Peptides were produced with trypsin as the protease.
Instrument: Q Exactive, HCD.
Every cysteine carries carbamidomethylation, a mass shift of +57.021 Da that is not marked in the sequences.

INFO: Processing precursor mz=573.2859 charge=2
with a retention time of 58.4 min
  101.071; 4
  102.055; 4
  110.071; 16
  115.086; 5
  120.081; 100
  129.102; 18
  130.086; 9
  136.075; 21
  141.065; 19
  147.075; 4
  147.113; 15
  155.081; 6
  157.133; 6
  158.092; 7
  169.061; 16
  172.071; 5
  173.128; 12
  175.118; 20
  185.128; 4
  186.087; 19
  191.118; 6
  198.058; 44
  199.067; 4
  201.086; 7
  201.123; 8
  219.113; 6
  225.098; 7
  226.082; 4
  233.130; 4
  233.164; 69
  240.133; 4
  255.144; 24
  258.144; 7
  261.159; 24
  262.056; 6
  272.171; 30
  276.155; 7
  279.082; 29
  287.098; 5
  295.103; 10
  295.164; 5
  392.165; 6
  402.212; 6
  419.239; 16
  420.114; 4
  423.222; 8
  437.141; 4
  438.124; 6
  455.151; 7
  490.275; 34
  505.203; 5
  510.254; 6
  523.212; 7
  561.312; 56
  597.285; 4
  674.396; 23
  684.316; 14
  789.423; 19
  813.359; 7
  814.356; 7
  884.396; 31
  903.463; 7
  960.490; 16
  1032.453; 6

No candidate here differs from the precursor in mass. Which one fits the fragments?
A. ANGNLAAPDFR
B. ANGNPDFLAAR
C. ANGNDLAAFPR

Answer: C

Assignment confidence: confident
Ions assigned: y1 (175.118), y2 (272.171), y3 (419.239), y4 (490.275), y5 (561.312), y6 (674.396), y7 (789.423), y8 (903.463), y9 (960.490), b2 (186.087), y2-NH3 (255.144), y3-NH3 (402.212), b2-NH3 (169.061), b3-H2O (225.098), b3-NH3 (226.082), b5-NH3 (455.151), a2 (158.092), int LA-CO (157.133), int NG (172.071), int LA (185.128), int AF-CO (191.118), int AF (219.113), int GND (287.098), imm F (120.081)